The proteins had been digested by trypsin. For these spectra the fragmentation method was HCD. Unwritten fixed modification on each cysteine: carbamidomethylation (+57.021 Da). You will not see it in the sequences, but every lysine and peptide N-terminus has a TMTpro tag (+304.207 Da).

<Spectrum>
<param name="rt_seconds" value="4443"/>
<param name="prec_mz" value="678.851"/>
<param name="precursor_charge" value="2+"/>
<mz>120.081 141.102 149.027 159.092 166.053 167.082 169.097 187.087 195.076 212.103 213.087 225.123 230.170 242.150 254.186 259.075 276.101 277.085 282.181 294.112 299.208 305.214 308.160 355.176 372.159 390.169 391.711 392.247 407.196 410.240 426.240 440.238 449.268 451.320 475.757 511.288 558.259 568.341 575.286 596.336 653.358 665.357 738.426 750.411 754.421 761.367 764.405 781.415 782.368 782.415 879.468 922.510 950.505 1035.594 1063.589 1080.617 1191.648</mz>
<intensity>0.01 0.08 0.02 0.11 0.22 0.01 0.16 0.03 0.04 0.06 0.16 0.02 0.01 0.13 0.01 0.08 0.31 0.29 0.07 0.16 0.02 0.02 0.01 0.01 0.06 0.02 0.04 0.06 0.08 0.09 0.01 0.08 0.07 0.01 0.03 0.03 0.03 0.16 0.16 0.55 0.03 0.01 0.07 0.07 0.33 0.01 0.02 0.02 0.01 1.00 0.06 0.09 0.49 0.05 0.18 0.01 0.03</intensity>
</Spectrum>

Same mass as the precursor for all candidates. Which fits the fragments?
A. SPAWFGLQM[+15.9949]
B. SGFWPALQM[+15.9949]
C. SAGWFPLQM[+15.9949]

Best fit: B

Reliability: 99%
Peak labels: 166.053 is y1, 294.112 is y2, 407.196 is y3, 575.286 is y5, 761.367 is y6, 392.247 is b1, 449.268 is b2, 596.336 is b3, 782.415 is b4, 879.468 is b5, 950.505 is b6, 1063.589 is b7, 1191.648 is b8, 276.101 is y2-H2O, 277.085 is y2-NH3, 390.169 is y3-NH3, 511.288 is y5-CH4SO, 558.259 is y5-NH3, 764.405 is b4-H2O, 568.341 is a3, 754.421 is a4, 922.510 is a6, 1035.594 is a7, 141.102 is int(PA-CO), 169.097 is int(PA), 242.150 is int(LQ), 282.181 is int(PAL), 355.176 is int(WPA), 410.240 is int(PALQ), 120.081 is immonium F, 159.092 is immonium W, 305.214 is intact tag